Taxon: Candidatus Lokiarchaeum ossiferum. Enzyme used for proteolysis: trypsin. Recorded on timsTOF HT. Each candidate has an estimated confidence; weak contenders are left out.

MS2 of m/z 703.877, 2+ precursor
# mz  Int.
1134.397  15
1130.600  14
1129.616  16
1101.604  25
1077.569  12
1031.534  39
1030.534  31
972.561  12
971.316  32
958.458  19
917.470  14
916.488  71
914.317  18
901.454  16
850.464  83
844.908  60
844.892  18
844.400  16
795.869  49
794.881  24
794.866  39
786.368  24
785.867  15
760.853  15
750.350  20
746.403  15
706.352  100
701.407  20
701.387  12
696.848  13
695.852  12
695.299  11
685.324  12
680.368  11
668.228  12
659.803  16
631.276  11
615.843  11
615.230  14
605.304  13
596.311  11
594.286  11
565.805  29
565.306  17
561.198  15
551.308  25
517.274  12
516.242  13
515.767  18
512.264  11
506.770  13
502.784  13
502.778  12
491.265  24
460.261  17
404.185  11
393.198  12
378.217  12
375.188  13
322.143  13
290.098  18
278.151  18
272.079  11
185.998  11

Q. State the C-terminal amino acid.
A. Lysine, K.

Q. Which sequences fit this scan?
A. YRDLGTPINVMK
Assignment confidence: confident

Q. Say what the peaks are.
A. 278.15 y2; 491.27 y4; 701.41 y6; 972.56 y9; 605.30 b5; 706.35 b6; 916.49 b8; 1030.53 b9; 515.77 b9 2+; 1129.62 b10; 565.31 b10 2+; 786.37 b7-NH3; 393.20 b7-H2O 2+; 506.77 b9-H2O 2+; 1101.60 a10; 1031.53 b9 isotope

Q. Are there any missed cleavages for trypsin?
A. 1, namely after R2.